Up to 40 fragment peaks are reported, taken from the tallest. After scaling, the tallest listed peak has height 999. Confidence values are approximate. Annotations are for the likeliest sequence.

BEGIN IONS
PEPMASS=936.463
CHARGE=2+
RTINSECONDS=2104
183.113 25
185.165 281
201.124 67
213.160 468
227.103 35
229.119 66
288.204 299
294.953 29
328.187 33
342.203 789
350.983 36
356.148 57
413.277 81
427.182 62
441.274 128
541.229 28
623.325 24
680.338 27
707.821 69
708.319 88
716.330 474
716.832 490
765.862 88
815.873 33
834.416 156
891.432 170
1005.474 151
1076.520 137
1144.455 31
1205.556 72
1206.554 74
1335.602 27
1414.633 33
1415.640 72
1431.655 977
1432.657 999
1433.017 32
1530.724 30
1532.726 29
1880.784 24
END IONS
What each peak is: 1432.657 = y14 13C, 1431.655 = y14, 342.203 = b3, 716.832 = y14^2+ 13C, 716.330 = y14^2+, 213.160 = b2, 288.204 = y2, 185.165 = a2, 891.432 = y9, 834.416 = y8, 1005.474 = y10, 1076.520 = y11, 441.274 = b4, 765.862 = y15^2+, 708.319 = y14-NH3^2+ 13C, 413.277 = a4, 1206.554 = y12 13C, 1205.556 = y12, 707.821 = y14-NH3^2+, 201.124 = internal VE-CO, 229.119 = internal VE, 427.182 = internal PEEA, 356.148 = internal PEE, 227.103 = internal PE, 328.187 = internal VEV, 1414.633 = y14-NH3, 1530.724 = y15, 541.229 = internal PEEAN, 680.338 = y6, 623.325 = y5
Sequence: LVEVPEEANGPGGGYDLR [99%]
Modified residues: none; Formula: C81H126N22O29; Share of listed intensity explained: 95%; From protein: SH3 and cysteine-rich domain-containing protein (STAC, Q99469); Residues: 233-250; Precursor neutral mass: 1870.911 Da

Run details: Material from Homo sapiens was analysed. Fragmentation = HCD.